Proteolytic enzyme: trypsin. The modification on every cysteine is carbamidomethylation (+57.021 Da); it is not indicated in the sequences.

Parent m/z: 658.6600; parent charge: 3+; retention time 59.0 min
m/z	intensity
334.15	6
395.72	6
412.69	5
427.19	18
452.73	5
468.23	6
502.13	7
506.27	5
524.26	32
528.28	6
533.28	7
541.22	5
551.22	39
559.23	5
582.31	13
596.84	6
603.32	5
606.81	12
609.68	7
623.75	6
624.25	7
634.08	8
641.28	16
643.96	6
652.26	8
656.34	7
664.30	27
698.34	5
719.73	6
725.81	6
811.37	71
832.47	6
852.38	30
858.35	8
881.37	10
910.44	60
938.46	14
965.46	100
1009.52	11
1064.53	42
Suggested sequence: SLHTSDPNLVVFLDTCR (probable, 90%)
Chemical formula: C85H136N24O28S
Mass error: -4.8 ppm
Matched intensity: 66%
Bond coverage: 7 of 16
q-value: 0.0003
Protein: CUB and zona pellucida-like domain-containing protein 1 (CUZD1, Q86UP6)
Residues: 427-443
Measured neutral mass: 1972.958 Da
Order not fixed by the main ion series: S1-D6, P7-N8, D14-R17
Marked peaks:
y4 551.22
y5 664.30
y6 811.37
y7 910.44
b6 641.28
b8 852.38
b9 965.46
b10 1064.53
b11²⁺ 582.31
b10-NH3²⁺ 524.26